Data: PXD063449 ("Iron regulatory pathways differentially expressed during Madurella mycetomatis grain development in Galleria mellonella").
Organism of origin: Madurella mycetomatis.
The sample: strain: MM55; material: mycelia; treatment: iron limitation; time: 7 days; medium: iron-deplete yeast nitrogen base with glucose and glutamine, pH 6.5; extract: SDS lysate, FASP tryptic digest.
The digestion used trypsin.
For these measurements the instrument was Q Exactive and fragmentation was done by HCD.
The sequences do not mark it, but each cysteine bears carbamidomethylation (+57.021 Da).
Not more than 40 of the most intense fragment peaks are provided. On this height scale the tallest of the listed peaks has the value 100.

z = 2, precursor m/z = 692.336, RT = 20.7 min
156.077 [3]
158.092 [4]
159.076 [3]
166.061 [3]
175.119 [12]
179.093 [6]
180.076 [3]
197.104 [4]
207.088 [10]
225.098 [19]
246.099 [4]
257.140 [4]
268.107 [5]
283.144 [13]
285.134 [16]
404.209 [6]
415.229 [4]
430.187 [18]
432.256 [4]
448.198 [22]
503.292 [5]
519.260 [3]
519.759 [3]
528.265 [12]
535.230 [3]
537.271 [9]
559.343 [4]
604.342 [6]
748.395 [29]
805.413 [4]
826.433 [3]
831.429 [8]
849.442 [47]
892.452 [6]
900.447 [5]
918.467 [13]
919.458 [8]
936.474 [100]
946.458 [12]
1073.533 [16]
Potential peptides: {"YFHSTGSTASGLR": "99%"}
Modifications: none; Chemical formula: C60H90N18O20; Calculated mass: 1382.6579 Da; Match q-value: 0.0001
Fragment assignments:
156.077 [3] ?
158.092 [4] y1-NH3
159.076 [3] internal-TG
166.061 [3] ?
175.119 [12] y1
179.093 [6] ?
180.076 [3] ?
197.104 [4] internal-HS-CO
207.088 [10] internal-HS-H2O
225.098 [19] internal-HS
246.099 [4] ?
257.140 [4] internal-FH-CO
268.107 [5] ?
283.144 [13] a2
285.134 [16] internal-FH
404.209 [6] ?
415.229 [4] y4-NH3
430.187 [18] b3-H2O
432.256 [4] y4
448.198 [22] b3
503.292 [5] y5
519.260 [3] ?
519.759 [3] ?
528.265 [12] y11-H2O^2
535.230 [3] b4
537.271 [9] y11^2
559.343 [4] ?
604.342 [6] y6
748.395 [29] y8
805.413 [4] ?
826.433 [3] ?
831.429 [8] y9-H2O
849.442 [47] y9
892.452 [6] ?
900.447 [5] ?
918.467 [13] y10-H2O
919.458 [8] ?
936.474 [100] y10
946.458 [12] ?
1073.533 [16] y11